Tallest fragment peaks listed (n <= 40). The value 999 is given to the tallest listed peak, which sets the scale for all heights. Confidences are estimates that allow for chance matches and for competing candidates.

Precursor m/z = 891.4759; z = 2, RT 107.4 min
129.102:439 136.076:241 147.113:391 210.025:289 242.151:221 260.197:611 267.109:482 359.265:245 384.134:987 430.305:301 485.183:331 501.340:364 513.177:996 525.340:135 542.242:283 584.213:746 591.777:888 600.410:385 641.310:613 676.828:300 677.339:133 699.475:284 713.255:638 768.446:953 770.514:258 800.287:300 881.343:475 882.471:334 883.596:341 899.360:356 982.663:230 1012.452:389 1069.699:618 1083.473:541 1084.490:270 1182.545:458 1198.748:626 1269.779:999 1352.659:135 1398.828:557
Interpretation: MDHEAESVLAVVAAVLK
Confidence: confident, 99%
Alternatives: n/a
Modifications: none | Molecular formula: C78H132N20O25S | Precursor mass error: -1.2 ppm | Explained intensity: 94% | Backbone bonds with an ion: 15 of 16 | Source protein: Unconventional myosin-Ib (MYO1B, O43795) | Residues: 264-280 | Organism: Homo sapiens | Observed mass: 1780.937 Da | Residues the ladder does not order: M1-D2
Annotated peaks: 1269.779 [y13], 513.177 [b4], 384.134 [b3], 768.446 [y15++], 591.777 [b11++], 584.213 [b5], 713.255 [b6], 1198.748 [y12], 1069.699 [y11], 641.310 [b12++], 260.197 [y2], 1398.828 [y14], 1083.473 [b10], 267.109 [internal HE], 881.343 [b8-H2O], 1182.545 [b11], 129.102 [y1-H2O], 147.113 [y1], 1012.452 [b9], 600.410 [y6], 501.340 [y5], 899.360 [b8], 883.596 [y9], 882.471 [precursor-H2O++], 485.183 [a4], 430.305 [y4], 800.287 [b7], 676.828 [b13++], 699.475 [y7], 542.242 [b10++], 770.514 [y8], 359.265 [y3], 982.663 [y10], 242.151 [internal VAA], 1352.659 [b13]

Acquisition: Sample source (organism): Homo sapiens. Recorded for this sample: material: lung tissue; clinical group: lung adenocarcinoma tumor; method: nanoLC-MS/MS, Q Exactive Plus, data-dependent, label-free. Ions fragmented via HCD.